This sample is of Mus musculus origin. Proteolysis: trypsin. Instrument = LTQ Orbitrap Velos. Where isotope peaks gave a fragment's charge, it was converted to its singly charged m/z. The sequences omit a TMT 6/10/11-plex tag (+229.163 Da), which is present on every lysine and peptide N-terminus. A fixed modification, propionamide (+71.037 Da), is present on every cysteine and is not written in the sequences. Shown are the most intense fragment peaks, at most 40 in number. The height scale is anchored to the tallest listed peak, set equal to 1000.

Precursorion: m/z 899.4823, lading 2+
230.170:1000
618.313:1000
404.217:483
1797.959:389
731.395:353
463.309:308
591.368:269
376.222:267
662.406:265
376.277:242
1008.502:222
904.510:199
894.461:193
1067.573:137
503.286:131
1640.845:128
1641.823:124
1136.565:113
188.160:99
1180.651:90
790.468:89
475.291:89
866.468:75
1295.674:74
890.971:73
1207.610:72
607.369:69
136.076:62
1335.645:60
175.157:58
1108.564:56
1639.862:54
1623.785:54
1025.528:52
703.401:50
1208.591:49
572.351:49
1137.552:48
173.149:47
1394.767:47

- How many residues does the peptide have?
  Its length is 11 residues.

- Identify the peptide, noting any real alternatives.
  CVDLYNQAQSK - 99%

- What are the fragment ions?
  136.076 -> Y immonium | 230.170 -> intact tag | 376.222 -> a1 | 376.277 -> y1 | 404.217 -> b1 | 463.309 -> y2 | 475.291 -> a2 | 503.286 -> b2 | 591.368 -> y3 | 618.313 -> b3 | 662.406 -> y4 | 703.401 -> a4 | 731.395 -> b4 | 790.468 -> y5 | 866.468 -> a5 | 890.971 -> p-NH3(2+) | 894.461 -> b5 | 904.510 -> y6 | 1008.502 -> b6 | 1067.573 -> y7 | 1108.564 -> a7 | 1136.565 -> b7 | 1180.651 -> y8 | 1207.610 -> b8 | 1295.674 -> y9 | 1335.645 -> b9 | 1394.767 -> y10 | 1797.959 -> p

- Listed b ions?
  b1, b2, b3, b4, b5, b6, b7, b8 and b9.